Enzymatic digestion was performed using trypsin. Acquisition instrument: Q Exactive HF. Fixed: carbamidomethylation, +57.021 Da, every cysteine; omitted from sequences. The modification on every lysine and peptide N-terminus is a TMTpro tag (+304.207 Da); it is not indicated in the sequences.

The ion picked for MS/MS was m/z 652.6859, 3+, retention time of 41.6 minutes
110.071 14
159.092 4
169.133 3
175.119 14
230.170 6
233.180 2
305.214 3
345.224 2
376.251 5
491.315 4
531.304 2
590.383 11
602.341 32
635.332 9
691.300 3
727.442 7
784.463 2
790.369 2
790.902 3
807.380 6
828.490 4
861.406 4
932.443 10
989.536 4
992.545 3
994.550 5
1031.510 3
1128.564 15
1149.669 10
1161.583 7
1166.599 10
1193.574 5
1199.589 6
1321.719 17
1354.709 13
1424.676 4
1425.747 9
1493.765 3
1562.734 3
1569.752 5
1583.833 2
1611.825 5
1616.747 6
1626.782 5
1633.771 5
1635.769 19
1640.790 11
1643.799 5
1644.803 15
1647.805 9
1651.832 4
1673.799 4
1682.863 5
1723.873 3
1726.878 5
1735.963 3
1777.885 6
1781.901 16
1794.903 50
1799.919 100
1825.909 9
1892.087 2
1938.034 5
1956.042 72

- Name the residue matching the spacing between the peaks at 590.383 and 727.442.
  The spacing comes out at 137.059. That corresponds to histidine (H), residue mass 137.059.

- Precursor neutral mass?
  1955.036 Da, the result of (m/z minus 1.00728) times 3.

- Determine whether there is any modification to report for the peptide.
  No modification to report.

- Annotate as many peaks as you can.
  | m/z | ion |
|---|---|
| 175.119 | y1 +R |
| 691.300 | y6 |
| 790.369 | y7 +V |
| 861.406 | y8 +A |
| 932.443 | y9 +A |
| 1031.510 | y10 +V |
| 1128.564 | y11 +P |
| 491.315 | b2 +VS |
| 590.383 | b3 +V |
| 727.442 | b4 +H |
| 828.490 | b5 +T |
| 1956.042 | prec |
| 110.071 | imm. H |
| 305.214 | intact tag |

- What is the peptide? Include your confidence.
  VSVHTPVAAVNSDEAR - 99%

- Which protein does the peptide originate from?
  Arf-GAP with coiled-coil, ANK repeat and PH domain-containing protein (Acap2, A0A8I5ZV04), residues 551 to 566.

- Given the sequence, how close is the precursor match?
  Using the theoretical m/z of 652.6872, one obtains an error of -2.0 ppm.

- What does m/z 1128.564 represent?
  m/z 1128.564 = y11; the last 11 residues (PVAAVNSDEAR), charge 1+.

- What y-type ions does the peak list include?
  y1, y6, y7, y8, y9, y10 and y11.